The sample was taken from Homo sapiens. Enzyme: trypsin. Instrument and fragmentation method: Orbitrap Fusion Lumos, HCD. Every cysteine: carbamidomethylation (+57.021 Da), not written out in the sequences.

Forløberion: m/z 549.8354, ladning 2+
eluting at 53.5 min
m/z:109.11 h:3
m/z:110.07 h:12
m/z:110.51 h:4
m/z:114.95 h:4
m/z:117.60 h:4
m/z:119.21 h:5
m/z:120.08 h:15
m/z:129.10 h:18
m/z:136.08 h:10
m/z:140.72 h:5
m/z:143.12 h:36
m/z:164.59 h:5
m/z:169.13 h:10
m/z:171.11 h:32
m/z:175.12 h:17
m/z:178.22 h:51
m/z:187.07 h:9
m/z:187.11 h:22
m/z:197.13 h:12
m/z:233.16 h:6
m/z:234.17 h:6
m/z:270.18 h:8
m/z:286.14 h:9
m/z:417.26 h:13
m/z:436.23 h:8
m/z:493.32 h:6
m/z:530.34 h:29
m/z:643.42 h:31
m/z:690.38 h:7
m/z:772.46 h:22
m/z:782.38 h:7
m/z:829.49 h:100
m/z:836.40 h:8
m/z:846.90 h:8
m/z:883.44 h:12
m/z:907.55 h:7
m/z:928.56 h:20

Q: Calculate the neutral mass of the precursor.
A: (m/z − 1.00728) × 2 = 1097.656 Da.

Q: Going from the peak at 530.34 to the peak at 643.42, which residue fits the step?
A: Peak-to-peak difference 113.08; matches leucine or isoleucine (L/I), residue mass 113.08.

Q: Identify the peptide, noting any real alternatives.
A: GLVGEIIK[GG]R
P(correct): 99%

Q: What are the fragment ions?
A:
- 143.12: a2
- 171.11: b2
- 175.12: y1
- 187.07: int(GE)
- 270.18: b3
- 286.14: int(VGE)
- 417.26: y2
- 530.34: y3
- 643.42: y4
- 772.46: y5
- 829.49: y6
- 928.56: y7

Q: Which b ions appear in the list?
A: b2 and b3.

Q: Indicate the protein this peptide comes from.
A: Nucleoside diphosphate kinase A (NME1, P15531), residues 19 to 27; the same sequence is also encoded elsewhere (other genes: 1).

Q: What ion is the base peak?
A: The annotation at m/z 829.49 is y6, which stands for the last 6 residues (GEIIKR), charge 1+.

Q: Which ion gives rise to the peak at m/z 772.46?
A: Identity of m/z 772.46: y5 - the last 5 residues (EIIKR), charge 1+.